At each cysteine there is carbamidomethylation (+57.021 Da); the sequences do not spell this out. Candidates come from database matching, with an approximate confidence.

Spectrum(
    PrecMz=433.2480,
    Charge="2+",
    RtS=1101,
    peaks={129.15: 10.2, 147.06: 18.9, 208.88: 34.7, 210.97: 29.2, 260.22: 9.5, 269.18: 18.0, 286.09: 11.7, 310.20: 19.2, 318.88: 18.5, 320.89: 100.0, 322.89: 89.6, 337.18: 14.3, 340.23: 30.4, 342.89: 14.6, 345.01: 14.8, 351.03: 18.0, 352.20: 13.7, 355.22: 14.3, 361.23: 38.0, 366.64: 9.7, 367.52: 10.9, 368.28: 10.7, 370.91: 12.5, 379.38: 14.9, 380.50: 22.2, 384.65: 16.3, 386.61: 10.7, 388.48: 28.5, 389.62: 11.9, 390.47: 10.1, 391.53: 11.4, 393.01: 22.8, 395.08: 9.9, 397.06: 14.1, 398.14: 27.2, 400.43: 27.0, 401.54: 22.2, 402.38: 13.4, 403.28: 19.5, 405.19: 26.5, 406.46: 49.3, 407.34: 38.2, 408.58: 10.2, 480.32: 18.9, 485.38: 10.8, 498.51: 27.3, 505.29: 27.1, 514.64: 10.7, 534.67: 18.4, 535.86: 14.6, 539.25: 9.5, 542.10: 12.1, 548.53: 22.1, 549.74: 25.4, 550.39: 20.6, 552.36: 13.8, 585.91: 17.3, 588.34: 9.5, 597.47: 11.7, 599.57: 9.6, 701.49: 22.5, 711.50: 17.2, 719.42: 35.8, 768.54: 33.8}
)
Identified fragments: 147.06 y1; 260.22 y2; 361.23 y3; 597.47 y5; 711.50 y6; 768.54 y7; 269.18 b3; 505.29 b5; 719.42 b7; 129.15 y1-H2O; 480.32 y4-H2O; 588.34 b6-H2O
Sequence: PGNVHTLK, 0.99
Mods: none | Monoisotopic mass: 864.4818 Da | Error: -0.4 ppm | Matched intensity: 18% | Bond coverage: 6 of 7 | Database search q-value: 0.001 | Peptide ends: one end was not made by the enzyme | Order taken from the database: V4-H5

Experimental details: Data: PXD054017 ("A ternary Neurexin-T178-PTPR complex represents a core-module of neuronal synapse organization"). The study covers Mus musculus and Rattus norvegicus. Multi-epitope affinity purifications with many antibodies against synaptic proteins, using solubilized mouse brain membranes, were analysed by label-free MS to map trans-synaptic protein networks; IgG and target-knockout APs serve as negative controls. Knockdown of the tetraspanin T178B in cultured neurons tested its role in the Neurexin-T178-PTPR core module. Conditions of this sample: material: brain membrane fraction; genotype: HA-CBLN1 knock-in; treatment: affinity purification with anti-HA-CBLN1; method: Orbitrap Elite, CID top10. The enzyme used for digestion was trypsin. Fragments were measured at unit resolution, so match them within 0.5 m/z.